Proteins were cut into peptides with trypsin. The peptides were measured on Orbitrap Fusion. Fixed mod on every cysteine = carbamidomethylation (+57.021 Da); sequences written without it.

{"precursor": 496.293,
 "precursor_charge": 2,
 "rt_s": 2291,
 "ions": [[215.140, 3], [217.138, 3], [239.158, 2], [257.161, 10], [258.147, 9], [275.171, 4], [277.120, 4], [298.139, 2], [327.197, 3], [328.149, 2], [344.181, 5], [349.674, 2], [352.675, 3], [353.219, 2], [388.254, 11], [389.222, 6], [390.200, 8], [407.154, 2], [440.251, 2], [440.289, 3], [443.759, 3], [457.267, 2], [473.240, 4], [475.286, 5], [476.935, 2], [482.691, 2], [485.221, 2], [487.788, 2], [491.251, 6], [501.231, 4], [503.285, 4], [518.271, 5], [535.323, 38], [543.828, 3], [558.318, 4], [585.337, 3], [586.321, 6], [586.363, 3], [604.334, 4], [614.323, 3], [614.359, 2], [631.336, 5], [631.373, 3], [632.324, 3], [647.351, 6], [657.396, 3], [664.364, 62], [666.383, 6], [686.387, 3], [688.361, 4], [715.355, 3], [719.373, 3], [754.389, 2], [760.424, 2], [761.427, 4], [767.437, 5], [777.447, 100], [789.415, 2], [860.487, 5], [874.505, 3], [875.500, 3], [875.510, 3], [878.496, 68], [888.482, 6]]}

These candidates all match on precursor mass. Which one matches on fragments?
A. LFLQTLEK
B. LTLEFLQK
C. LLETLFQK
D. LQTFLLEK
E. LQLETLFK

Best fit: B
Matching b and y ions: 1 for A, 10 for B, 4 for C, 1 for D and 1 for E.

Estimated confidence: 99%
Peak assignments: 215.140 (b2) | 257.161 (y2-18) | 258.147 (y2-17) | 275.171 (y2) | 277.120 (internal-EF) | 344.181 (internal-TLE) | 388.254 (y3) | 389.222 (y6^2+) | 390.200 (internal-LEF) | 457.267 (b4) | 487.788 (parent-17^2+) | 491.251 (internal-TLEF) | 503.285 (internal-LEFL) | 535.323 (y4) | 586.321 (b5-18) | 604.334 (b5) | 664.364 (y5) | 760.424 (y6-17) | 777.447 (y6) | 860.487 (y7-18) | 878.496 (y7)